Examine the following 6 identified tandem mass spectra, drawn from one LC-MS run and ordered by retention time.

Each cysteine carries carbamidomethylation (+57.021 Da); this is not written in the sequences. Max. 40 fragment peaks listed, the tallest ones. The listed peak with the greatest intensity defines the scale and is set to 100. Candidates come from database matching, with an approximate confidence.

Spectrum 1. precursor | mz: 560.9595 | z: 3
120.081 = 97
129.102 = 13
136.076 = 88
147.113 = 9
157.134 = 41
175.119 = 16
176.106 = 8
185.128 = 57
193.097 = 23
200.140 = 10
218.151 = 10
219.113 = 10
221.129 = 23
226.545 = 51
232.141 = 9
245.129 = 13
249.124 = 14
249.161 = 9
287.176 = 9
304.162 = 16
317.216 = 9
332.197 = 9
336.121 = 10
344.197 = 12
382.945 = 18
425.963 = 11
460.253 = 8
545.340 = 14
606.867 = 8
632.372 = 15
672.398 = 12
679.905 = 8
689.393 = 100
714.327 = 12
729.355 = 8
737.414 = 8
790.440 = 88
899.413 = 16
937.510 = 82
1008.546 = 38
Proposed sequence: IYVHESVYEPFVAK
Conf.: strong
Fragment assignments: imm(F) = 120.081, y1-H2O = 129.102, imm(Y) = 136.076, y1 = 147.113, y2-H2O = 200.140, y2 = 218.151, a2 = 249.161, y3 = 317.216, int(PFV) = 344.197, b6 = 729.355
Apparently also in the isolation window: IAFTGSTLVGR, 2+, precursor 561.32. Ions: y1 = 175.119, b2 = 185.128, y2 = 232.141, b3 = 332.197, y5 = 545.340, y6 = 632.372, y7 = 689.393, y8 = 790.440, y9 = 937.510, y10 = 1008.546

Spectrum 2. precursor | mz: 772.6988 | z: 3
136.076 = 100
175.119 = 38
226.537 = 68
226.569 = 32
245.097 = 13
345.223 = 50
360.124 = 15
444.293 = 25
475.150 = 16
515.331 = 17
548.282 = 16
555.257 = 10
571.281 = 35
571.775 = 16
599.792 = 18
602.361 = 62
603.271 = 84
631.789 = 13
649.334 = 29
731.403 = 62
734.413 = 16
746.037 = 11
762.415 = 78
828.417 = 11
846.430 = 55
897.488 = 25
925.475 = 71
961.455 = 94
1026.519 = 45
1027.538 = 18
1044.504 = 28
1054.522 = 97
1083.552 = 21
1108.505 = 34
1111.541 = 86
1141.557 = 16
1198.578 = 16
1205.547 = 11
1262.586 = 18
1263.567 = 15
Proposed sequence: YRVETLYEGPM[Oxidation]DDESAVGIR
Conf.: very strong
Fragment assignments: imm(Y) = 136.076, y1 = 175.119, int(PM[Oxidation]) = 245.097, y3 = 345.223, int(PM[Oxidation]D) = 360.124, y4 = 444.293, int(PM[Oxidation]DD) = 475.150, y5 = 515.331, b4 = 548.282, y11-CH4SO++ = 571.281, y12-CH4SO++ = 599.792, y6 = 602.361, y11++ = 603.271, y12++ = 631.789, b5 = 649.334, y7 = 731.403, b6 = 762.415, y8-H2O = 828.417, y8 = 846.430, a7 = 897.488, b7 = 925.475, y9 = 961.455, a8 = 1026.519, b8 = 1054.522, a9 = 1083.552, y10 = 1108.505, b9 = 1111.541, y11 = 1205.547

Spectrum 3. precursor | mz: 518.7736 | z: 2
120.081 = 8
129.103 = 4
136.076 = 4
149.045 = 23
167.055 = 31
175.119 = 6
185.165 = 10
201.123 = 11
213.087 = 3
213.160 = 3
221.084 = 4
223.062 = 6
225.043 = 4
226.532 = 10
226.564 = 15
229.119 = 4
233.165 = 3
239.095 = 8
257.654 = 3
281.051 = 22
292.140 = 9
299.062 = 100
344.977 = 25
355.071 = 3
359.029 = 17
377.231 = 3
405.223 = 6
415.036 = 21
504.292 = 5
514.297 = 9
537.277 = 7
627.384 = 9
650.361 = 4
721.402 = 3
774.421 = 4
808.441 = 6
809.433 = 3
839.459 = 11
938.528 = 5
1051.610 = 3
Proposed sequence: DLSAIGFGTR
Conf.: strong
Fragment assignments: imm(F) = 120.081, y1 = 175.119, a2 = 201.123, b2 = 229.119, y5 = 537.277, y6 = 650.361, y7 = 721.402, y8 = 808.441
Apparently also in the isolation window: VLPGHIVPDIPLER, 3+, precursor 518.97. Ions: b2 = 213.160, b5 = 504.292, y4 = 514.297, y5 = 627.384, y7 = 839.459, y8 = 938.528, y9 = 1051.610

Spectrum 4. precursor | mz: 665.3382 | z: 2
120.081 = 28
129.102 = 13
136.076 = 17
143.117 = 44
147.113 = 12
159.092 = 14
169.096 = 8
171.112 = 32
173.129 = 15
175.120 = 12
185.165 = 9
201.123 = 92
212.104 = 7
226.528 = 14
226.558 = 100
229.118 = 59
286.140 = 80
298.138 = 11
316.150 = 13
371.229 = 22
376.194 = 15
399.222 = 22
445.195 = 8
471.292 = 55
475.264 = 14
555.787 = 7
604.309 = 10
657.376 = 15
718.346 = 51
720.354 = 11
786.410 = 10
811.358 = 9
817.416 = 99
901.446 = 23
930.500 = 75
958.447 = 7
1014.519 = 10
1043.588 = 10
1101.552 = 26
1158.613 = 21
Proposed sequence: VESLDEWPNLK
Conf.: very strong
Fragment assignments: y1-H2O = 129.102, y1 = 147.113, imm(W) = 159.092, a2 = 201.123, b2 = 229.118, b3-H2O = 298.138, b3 = 316.150, int(ESLD) = 445.195, y4 = 471.292, y5 = 657.376, y6 = 786.410, y7 = 901.446, y8 = 1014.519, y9 = 1101.552
Apparently also in the isolation window: GIDIIVNEVSNR, 2+, precursor 664.86. Ions: b2 = 171.112, y1 = 175.120, b3 = 286.140, y3 = 376.194, b4 = 399.222, y4 = 475.264, y5 = 604.309, y6 = 718.346, y7 = 817.416, y8 = 930.500, y9 = 1043.588, y10 = 1158.613

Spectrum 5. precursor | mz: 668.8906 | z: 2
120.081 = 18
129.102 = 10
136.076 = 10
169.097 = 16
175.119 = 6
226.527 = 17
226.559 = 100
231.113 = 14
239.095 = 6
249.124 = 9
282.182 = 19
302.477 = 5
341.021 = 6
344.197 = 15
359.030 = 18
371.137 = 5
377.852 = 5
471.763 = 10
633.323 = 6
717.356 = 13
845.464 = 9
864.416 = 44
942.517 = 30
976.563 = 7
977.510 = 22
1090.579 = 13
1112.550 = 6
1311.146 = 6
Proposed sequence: PALLPPLFQQGR
Conf.: strong
Fragment assignments: imm(F) = 120.081, b2 = 169.097, y1 = 175.119, b3 = 282.182, y8++ = 471.763, y7 = 845.464, y8 = 942.517

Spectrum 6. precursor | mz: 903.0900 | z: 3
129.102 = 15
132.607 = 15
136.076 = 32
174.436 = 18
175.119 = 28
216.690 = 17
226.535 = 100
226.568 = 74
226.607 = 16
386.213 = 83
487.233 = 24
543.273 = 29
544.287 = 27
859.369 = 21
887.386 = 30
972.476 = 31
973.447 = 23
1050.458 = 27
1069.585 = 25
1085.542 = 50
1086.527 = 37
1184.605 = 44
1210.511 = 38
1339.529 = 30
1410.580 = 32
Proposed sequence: DPFRGGDNILVLAECYNNDGTPNR
Conf.: strong
Fragment assignments: imm(Y) = 136.076, y1 = 175.119, y3 = 386.213, b10++ = 543.273, y5 = 544.287, b8 = 859.369, y8 = 887.386, y17-NH3++ = 973.447, y9 = 1050.458, b10 = 1085.542, b11 = 1184.605, y10 = 1210.511, y11 = 1339.529, y12 = 1410.580

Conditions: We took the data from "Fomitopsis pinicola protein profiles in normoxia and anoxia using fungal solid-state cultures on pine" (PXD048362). Material from Fomitopsis pinicola was analysed. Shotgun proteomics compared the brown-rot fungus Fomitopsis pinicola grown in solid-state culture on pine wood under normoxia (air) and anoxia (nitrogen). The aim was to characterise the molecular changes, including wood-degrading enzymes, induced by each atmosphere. Protease used: trypsin. Run on Orbitrap Exploris 480.